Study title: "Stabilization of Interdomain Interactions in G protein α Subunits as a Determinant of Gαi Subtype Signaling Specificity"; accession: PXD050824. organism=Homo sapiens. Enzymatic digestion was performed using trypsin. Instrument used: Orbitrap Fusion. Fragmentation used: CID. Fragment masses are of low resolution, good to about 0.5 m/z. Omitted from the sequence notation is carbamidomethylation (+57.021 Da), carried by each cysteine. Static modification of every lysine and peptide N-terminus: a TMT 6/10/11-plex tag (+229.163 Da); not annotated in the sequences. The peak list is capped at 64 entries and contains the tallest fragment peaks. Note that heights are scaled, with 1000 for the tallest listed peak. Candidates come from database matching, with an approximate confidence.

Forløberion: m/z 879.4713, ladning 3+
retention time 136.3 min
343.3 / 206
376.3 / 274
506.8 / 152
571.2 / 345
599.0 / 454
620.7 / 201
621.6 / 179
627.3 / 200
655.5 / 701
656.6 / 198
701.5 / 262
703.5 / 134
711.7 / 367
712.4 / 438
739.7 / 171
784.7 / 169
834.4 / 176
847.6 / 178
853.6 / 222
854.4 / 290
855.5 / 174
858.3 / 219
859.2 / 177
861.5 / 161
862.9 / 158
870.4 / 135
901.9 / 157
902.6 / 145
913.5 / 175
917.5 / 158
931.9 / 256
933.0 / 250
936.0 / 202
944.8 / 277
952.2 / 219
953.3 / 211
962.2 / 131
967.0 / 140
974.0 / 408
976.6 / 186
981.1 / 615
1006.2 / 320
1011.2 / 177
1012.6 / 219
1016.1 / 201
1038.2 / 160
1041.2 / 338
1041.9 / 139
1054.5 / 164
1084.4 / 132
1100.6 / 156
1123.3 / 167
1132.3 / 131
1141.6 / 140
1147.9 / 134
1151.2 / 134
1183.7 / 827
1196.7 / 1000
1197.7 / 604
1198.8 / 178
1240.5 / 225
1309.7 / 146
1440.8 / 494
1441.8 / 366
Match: AEVTAPDVEVSLPSVEVDVQAPR, 99%
Mods: only the fixed ones | Error: +0.5 ppm | Backbone bonds with an ion: 7 of 22 | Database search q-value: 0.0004 | From protein: Protein AHNAK2 (AHNAK2, Q8IVF2) | Organism: Homo sapiens | Residues the ladder does not order: A1-V3, T4-A5, P6-E9, V10-S11, P13-V17, D18-Q20, A21-R23
Interpreted peaks:
343.3 / 206 (y3+)
376.3 / 274 (none)
506.8 / 152 (y9++ or b8++)
571.2 / 345 (none)
599.0 / 454 (y11++)
620.7 / 201 (none)
621.6 / 179 (none)
627.3 / 200 (none)
655.5 / 701 (y12++)
656.6 / 198 (none)
701.5 / 262 (b5+)
703.5 / 134 (none)
711.7 / 367 (none)
712.4 / 438 (none)
739.7 / 171 (none)
784.7 / 169 (none)
834.4 / 176 (none)
847.6 / 178 (none)
853.6 / 222 (b15-H2O++ or y16-H2O++)
854.4 / 290 (none)
855.5 / 174 (none)
858.3 / 219 (none)
859.2 / 177 (none)
861.5 / 161 (none)
862.9 / 158 (y16++ or b15++)
870.4 / 135 (none)
901.9 / 157 (none)
902.6 / 145 (none)
913.5 / 175 (y8+ or b7+)
917.5 / 158 (none)
931.9 / 256 (none)
933.0 / 250 (none)
936.0 / 202 (none)
944.8 / 277 (none)
952.2 / 219 (none)
953.3 / 211 (none)
962.2 / 131 (none)
967.0 / 140 (none)
974.0 / 408 (none)
976.6 / 186 (b17++)
981.1 / 615 (none)
1006.2 / 320 (none)
1011.2 / 177 (none)
1012.6 / 219 (y9+ or b8+)
1016.1 / 201 (none)
1038.2 / 160 (none)
1041.2 / 338 (none)
1041.9 / 139 (none)
1054.5 / 164 (y20++)
1084.4 / 132 (none)
1100.6 / 156 (none)
1123.3 / 167 (none)
1132.3 / 131 (none)
1141.6 / 140 (b9+)
1147.9 / 134 (b20++)
1151.2 / 134 (none)
1183.7 / 827 (none)
1196.7 / 1000 (y11+)
1197.7 / 604 (y11+ M+1)
1198.8 / 178 (none)
1240.5 / 225 (none)
1309.7 / 146 (y12+ or b11-H2O+)
1440.8 / 494 (b12+)
1441.8 / 366 (b12+ M+1)